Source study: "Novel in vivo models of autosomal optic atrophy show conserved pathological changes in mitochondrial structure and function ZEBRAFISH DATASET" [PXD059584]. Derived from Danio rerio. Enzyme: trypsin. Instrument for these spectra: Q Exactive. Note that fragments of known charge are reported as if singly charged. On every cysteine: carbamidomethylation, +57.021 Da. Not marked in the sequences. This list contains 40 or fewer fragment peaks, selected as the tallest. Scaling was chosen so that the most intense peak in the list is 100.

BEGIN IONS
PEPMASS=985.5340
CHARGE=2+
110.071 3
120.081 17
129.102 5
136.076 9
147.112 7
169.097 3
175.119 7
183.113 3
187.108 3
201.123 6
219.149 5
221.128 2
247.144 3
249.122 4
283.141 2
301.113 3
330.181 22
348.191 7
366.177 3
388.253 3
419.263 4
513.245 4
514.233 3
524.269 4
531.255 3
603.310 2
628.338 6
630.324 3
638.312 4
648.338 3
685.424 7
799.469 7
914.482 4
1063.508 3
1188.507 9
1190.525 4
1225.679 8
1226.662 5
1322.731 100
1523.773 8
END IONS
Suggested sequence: VTFVSNPPTLDNPSIQIK (prob. 99%)
Calculated mass: 1969.0520 Da; Explained intensity: 75%; Cleavages seen: 9 of 17; Protein match: Poliovirus receptor (si:ch73-22o12.1, A0ACD6B5L7); Position in protein: 89-106; Species: Danio rerio; Precursor neutral mass: 1969.053 Da; Order taken from the database: V1-T2, V4-N6, P8-L10, P13-I15, Q16-I17
Ions assigned:
120.081  imm(F)
129.102  y1-H2O
147.112  y1
169.097  internal VS-H2O
183.113  b2-H2O
187.108  internal VS
201.123  b2
219.149  internal FV-CO
221.128  internal TF-CO
247.144  internal FV
249.122  internal TF
330.181  b3-H2O
348.191  b3
388.253  y3
524.269  internal PPTLD
630.324  b6-H2O
638.312  internal PPTLDN
648.338  b6
685.424  y6
799.469  y7
914.482  y8
1225.679  y11
1322.731  y12